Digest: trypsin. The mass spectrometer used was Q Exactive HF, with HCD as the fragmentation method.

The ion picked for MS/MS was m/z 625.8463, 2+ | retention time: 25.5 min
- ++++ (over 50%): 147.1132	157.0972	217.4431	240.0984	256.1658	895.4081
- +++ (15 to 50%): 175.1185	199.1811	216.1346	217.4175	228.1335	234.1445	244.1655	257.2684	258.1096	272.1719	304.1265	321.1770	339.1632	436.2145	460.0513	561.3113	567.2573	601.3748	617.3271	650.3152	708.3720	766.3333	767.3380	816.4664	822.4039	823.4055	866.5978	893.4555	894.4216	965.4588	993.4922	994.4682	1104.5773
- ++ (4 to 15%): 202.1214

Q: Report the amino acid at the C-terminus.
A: K, lysine.

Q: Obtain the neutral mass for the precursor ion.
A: 1249.678 Da, i.e. (m/z − 1.00728) × 2.

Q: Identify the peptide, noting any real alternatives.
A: RLAFITNNSSK
P(correct): 0.99

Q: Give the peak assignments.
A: y1 (147.1132) | y2-H2O (216.1346) | y2 (234.1445) | y3 (321.1770) | b5 (601.3748) | precursor-NH3++ (617.3271) | y6 (650.3152) | b7 (816.4664) | b10 (1104.5773)

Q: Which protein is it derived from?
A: Glycerol-3-phosphate phosphatase (PGP, Q2T9S4), residues 62 to 72.

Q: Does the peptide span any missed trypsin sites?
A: No cut occurred after R1, so the count is 1.